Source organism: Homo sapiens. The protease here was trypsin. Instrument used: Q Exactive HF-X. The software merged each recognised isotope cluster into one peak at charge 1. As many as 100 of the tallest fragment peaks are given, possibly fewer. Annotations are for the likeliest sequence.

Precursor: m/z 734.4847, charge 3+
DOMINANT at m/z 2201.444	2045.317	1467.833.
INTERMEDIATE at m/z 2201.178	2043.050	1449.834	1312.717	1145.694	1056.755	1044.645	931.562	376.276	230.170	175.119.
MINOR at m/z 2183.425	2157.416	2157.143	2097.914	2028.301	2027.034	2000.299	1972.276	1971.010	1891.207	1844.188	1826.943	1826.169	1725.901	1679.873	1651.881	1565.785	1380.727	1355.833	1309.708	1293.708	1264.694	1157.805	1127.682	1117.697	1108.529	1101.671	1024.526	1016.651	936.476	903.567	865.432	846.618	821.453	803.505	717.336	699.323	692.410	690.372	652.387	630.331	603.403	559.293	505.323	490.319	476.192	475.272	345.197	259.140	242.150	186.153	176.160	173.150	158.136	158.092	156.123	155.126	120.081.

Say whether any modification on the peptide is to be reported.
Modified: yes (a TMT 6/10/11-plex tag on the N-terminus, a TMT 6/10/11-plex tag on K2, a TMT 6/10/11-plex tag on K10 and a TMT 6/10/11-plex tag on K11).

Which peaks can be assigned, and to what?
376.276 y(1), 846.618 y(3), 1056.755 y(5), 1157.805 y(6), 803.505 b(3), 931.562 b(4), 1044.645 b(5), 1145.694 b(6), 1355.833 b(8), 1826.169 b(10), 1127.682 b(6)-H2O, 903.567 a(4), 1016.651 a(5), 1117.697 a(6), 2201.444 precursor, 230.170 cleaved tag

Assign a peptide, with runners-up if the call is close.
1. (+229.16)-SK(+229.16)EQLTPLIK(+229.16)K(+229.16) (prob. 0.99)

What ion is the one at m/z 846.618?
For m/z 846.618, the assignment is y(3): the last 3 residues (IKK), charge 1+.

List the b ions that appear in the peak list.
b3, b4, b5, b6, b8 and b10.

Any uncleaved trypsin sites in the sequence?
Cleavage was missed after K2 and K10, for a total of 2.

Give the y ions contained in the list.
y1, y3, y5 and y6.